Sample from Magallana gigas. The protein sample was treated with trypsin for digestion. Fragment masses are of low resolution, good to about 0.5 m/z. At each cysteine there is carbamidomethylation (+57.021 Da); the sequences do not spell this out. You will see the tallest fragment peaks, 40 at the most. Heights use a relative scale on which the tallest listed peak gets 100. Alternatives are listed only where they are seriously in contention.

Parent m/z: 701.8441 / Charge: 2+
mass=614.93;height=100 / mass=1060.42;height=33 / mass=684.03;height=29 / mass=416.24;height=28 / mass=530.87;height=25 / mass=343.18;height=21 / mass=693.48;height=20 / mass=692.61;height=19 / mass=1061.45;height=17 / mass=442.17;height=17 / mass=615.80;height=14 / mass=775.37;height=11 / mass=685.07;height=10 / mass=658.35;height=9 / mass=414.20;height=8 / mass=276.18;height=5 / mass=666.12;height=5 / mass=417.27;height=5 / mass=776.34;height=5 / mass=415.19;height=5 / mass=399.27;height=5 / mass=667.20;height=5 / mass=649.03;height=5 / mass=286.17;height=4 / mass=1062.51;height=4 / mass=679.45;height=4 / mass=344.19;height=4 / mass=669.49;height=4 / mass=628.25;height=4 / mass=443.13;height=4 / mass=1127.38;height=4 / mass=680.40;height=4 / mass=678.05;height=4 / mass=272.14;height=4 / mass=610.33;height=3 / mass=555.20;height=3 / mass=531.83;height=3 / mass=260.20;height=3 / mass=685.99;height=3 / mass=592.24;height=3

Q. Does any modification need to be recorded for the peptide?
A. No, nothing to report.

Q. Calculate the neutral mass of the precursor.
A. 1401.674 Da, found by subtracting 1.00728 from the m/z and multiplying the difference by 2.

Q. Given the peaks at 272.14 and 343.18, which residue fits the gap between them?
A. The distance between the peaks is 71.04, which fits the residue mass of alanine (A), 71.04.

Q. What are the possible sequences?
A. SSPAPSTPSSLDTR - high, 99%

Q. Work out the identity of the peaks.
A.
mz,ion
272.14,b3
276.18,y2
343.18,b4
530.87,y10^2
610.33,b7-18
614.93,y12^2
628.25,b7
658.35,y13^2
692.61,precursor-18^2
775.37,y7
776.34,y7+i
1060.42,y10
1061.45,y10+i
1127.38,b12

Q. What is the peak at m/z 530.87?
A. Peak m/z 530.87 -> y10^2: the last 10 residues (PSTPSSLDTR), charge 2+.

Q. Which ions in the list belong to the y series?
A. y2, y7, y10, y12 and y13.

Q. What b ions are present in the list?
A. b3, b4, b7 and b12.

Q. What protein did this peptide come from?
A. Uncharacterized protein (A0A8W8MCM9), residues 532 to 545 (shared; other genes: 1).